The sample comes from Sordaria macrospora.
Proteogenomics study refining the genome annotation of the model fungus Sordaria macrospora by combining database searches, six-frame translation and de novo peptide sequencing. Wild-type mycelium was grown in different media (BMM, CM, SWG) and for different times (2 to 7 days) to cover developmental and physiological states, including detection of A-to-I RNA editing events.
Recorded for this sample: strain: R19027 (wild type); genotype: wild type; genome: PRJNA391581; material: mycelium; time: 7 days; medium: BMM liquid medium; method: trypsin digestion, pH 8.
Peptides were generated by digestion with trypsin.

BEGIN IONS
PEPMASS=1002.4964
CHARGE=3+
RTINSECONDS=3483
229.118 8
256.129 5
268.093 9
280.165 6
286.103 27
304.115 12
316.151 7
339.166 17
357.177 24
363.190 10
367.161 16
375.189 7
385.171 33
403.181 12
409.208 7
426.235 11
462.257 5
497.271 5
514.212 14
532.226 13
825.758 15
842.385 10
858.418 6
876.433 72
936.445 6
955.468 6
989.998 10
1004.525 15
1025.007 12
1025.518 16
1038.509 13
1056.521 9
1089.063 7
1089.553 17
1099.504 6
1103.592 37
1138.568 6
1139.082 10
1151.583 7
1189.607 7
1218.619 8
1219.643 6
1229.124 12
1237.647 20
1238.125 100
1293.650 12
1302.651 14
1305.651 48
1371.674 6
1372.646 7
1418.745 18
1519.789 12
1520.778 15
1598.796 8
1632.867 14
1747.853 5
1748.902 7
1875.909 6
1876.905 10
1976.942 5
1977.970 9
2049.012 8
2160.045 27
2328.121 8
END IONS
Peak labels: y3 +TDK at 363.190, y4 +V at 462.257, y8 at 876.433, y9 +K at 1004.525, y10 +V at 1103.592, y11 +D at 1218.619, y12 +S at 1305.651, y13 +I at 1418.745, y14 +T at 1519.789, y15 +L at 1632.867, y17 +ED at 1876.905, y18 +T at 1977.970, y19 +A at 2049.012, y19(2+) at 1025.007, y20(2+) +Q at 1089.063, y21(2+) +V at 1138.568, y23(2+) +PT at 1237.647, b3 +ESS at 304.115, b4 +V at 403.181, b5 +E at 532.226, b26(2+) at 1372.646, y8-H2O at 858.418, y20-NH3 at 2160.045, y23-NH3(2+) at 1229.124, y24-NH3(2+) at 1293.650, b3-H2O at 286.103, b4-H2O at 385.171, b5-H2O at 514.212, b20-H2O(2+) at 1056.521, a4 at 375.189, int(VE) at 229.118, int(SVE) at 316.151, int(PTVQ) at 426.235, int(PTVQA) at 497.271
Assignment: ESSVEPTVQATEDLTISDVKPSTEVTDK, probability 0.99
Molecular formula: C126H209N31O53
Matched intensity: 58%
Organism: Sordaria macrospora
Neutral mass: 3004.467 Da
Order not shown by the fragments: E1-S3, P6-T7, E12-D13, P21-E24, D27-K28